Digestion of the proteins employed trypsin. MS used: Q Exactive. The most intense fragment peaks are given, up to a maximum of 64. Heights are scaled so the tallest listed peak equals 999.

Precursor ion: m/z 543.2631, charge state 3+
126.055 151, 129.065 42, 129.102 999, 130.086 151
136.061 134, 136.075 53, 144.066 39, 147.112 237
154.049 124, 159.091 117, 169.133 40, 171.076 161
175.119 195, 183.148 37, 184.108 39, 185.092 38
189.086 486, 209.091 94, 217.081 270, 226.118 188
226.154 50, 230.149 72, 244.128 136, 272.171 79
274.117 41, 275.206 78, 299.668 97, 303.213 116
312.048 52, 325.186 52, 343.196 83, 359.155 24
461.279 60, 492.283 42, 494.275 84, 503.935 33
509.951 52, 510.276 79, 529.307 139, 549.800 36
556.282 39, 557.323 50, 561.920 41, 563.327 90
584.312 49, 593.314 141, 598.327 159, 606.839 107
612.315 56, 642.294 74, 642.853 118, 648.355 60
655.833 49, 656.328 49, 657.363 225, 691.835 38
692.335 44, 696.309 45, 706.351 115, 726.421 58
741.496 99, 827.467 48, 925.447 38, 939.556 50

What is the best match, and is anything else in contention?
SETSWES[Phospho]PKQIKK
Confidence: confident

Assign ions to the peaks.
147.112 [y1 +K] | 275.206 [y2 +K] | 741.496 [y6] | 612.315 [y9++ +WES[Phospho]] | 655.833 [y10++ +S] | 706.351 [y11++ +T] | 217.081 [b2 +SE] | 129.102 [y1-H2O] | 130.086 [y1-NH3] | 939.556 [y8-H3PO4] | 563.327 [y9-H3PO4++] | 606.839 [y10-H3PO4++] | 657.363 [y11-H3PO4++] | 189.086 [a2] | 159.091 [Imm-W]

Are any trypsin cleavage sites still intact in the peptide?
The peptide has 2, after K9 and K12.

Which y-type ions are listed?
y1, y2, y6, y9, y10 and y11.